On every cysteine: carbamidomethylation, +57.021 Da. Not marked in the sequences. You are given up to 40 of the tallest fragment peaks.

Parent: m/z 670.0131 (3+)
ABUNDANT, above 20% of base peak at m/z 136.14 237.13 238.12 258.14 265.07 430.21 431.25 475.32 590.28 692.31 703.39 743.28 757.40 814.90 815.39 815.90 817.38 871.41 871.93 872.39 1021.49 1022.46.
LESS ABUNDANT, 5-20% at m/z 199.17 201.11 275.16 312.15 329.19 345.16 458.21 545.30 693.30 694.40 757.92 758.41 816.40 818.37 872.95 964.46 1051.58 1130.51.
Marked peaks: {"b2": 201.11, "y2-17": 258.14, "y2": 275.16, "b3-17": 312.15, "b3": 329.19, "a4": 430.21, "b4": 458.21, "y4": 475.32, "b5": 545.30, "y5": 590.28, "y6": 703.39, "b7-18": 743.28, "y7": 817.38, "y7 13C": 818.37, "y8": 964.46, "y9": 1021.49, "y9 13C": 1022.46}
Sequences that fit:
* LSQESESLIGFNIDSLQK, 99%
Mods: none
Elemental formula: C87H142N22O32
Intensity explained: 42%
Bonds covered: 11 of 17
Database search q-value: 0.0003
From protein: Sulfotransferase (Tery_1481, Q115Q4)
Protein positions: 31-48
Protein's organism: Trichodesmium erythraeum
Precursor neutral mass: 2007.017 Da
Stretches of unproven order: L1-S2, E6-I9, S15-L16, Q17-K18

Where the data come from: The origin of the sample is Trichodesmium erythraeum IMS101. The sample: strain: IMS101. Peptides were produced with trypsin as the protease. Acquired on Orbitrap Fusion. Fragment tolerance: 0.5 m/z.